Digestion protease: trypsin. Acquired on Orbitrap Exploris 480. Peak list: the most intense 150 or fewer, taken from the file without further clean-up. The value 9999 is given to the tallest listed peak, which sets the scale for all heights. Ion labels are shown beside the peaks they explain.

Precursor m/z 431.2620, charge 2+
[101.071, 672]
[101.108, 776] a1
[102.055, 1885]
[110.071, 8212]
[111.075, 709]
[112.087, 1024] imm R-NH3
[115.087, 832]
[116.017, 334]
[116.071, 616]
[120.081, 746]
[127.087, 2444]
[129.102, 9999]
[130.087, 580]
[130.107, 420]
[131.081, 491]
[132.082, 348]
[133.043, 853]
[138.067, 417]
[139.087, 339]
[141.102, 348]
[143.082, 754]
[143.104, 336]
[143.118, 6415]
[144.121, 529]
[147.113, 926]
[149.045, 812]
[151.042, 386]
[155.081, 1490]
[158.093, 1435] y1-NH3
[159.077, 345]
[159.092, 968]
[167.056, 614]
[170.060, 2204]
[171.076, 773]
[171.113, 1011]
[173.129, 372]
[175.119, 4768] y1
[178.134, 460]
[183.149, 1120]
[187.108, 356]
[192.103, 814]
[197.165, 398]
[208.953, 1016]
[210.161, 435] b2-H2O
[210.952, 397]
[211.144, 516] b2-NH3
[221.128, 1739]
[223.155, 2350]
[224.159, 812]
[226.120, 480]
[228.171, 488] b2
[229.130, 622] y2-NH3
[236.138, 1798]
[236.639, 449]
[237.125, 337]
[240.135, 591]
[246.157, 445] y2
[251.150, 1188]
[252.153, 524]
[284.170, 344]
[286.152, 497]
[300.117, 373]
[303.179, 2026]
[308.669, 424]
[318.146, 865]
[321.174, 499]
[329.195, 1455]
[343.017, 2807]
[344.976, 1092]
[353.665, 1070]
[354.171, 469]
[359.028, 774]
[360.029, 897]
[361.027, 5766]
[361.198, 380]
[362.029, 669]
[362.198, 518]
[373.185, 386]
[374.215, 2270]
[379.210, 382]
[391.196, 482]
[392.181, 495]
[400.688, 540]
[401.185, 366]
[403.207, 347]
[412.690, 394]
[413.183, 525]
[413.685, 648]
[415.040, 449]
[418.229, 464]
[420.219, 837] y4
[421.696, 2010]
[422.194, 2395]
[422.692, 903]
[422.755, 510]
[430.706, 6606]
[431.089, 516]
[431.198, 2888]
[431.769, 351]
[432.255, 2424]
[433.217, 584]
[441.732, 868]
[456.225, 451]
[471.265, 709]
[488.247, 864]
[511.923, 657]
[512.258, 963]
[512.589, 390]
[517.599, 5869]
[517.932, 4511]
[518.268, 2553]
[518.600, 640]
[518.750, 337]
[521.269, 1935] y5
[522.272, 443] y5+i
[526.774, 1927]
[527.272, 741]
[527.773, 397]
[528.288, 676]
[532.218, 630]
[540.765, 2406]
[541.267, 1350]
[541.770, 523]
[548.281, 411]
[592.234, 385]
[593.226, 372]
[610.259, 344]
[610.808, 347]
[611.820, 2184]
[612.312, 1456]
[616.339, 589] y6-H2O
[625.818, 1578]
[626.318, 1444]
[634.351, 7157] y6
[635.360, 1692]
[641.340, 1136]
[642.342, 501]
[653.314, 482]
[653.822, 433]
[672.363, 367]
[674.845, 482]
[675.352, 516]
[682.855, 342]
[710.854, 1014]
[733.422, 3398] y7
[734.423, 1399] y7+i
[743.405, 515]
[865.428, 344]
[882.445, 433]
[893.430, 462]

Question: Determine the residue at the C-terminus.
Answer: R, arginine.

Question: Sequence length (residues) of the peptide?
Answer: The peptide is 8 residues long.

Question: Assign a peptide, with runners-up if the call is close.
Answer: KVLTSSAR (confidence 0.99)

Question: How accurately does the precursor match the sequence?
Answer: Expected m/z 431.2613; deviation +1.7 ppm.